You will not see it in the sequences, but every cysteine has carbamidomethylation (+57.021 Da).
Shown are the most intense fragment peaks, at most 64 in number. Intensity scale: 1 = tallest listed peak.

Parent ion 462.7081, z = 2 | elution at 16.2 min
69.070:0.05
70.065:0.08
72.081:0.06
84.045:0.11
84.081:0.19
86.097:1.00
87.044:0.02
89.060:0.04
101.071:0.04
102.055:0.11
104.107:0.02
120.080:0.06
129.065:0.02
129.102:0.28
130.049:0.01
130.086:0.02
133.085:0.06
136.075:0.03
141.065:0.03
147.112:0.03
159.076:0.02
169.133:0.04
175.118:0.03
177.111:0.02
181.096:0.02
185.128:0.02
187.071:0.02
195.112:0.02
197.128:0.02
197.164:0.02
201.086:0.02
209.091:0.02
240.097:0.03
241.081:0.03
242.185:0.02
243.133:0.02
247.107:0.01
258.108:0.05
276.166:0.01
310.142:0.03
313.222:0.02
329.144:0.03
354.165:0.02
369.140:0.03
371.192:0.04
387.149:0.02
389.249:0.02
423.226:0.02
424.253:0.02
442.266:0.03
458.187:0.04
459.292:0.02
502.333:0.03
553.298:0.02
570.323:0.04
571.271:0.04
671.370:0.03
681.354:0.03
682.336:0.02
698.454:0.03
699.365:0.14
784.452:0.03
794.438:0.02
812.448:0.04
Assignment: ADEWLM[Dioxidation]K - 35%
What each peak is: 84.045 [immonium E-H2O], 84.081 [immonium K-NH3], 86.097 [immonium L/I], 102.055 [immonium E], 129.102 [y1-H2O+], 130.086 [y1-NH3+], 147.112 [y1+], 159.076 [a2+], 187.071 [b2+], 310.142 [y2+], 423.226 [y3+]

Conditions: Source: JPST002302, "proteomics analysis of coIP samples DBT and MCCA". Species of origin: Mus musculus. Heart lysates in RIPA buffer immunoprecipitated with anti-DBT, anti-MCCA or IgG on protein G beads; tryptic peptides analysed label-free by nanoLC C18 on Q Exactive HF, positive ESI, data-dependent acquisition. Conditions of this sample: genotype: wild type; treatment: anti-MCCA antibody pull-down. Digestion was done with trypsin. Fragmentation mode: HCD.